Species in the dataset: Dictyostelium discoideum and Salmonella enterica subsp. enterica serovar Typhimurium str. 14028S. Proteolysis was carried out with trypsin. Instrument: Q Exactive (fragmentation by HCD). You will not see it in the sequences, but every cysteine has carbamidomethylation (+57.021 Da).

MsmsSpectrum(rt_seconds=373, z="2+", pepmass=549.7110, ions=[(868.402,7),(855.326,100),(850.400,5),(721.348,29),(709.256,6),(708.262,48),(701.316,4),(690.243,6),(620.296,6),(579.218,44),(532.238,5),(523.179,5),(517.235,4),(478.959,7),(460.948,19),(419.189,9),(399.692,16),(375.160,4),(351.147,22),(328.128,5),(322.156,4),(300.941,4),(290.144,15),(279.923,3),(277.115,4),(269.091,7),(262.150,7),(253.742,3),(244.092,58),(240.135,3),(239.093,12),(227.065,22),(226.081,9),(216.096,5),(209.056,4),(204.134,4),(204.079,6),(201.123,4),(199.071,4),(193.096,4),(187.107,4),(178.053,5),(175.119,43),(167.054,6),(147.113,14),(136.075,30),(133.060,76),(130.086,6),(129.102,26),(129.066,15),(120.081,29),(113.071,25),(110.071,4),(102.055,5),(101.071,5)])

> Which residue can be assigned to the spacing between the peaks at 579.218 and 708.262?
The spacing comes out at 129.044. That corresponds to glutamate (E), residue mass 129.043.

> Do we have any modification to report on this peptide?
No.

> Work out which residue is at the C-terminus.
Arginine, written R.

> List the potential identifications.
DQFECEDR [99%]

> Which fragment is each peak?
{"imm Q": 101.071, "imm E": 102.055, "imm F": 120.081, "y1": 175.119, "a2": 216.096, "b2-H2O": 226.081, "b2-NH3": 227.065, "b2": 244.092, "int FE": 277.115, "y2": 290.144, "y3": 419.189, "y4": 579.218, "y5-H2O": 690.243, "y5": 708.262, "y6": 855.326}

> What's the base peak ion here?
It is y6 at m/z 855.326: the last 6 residues (FECEDR), charge 1+.

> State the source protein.
WD40 repeat-containing protein (DDB_G0293070, Q54CB5, Dictyostelium discoideum), residues 846 to 853.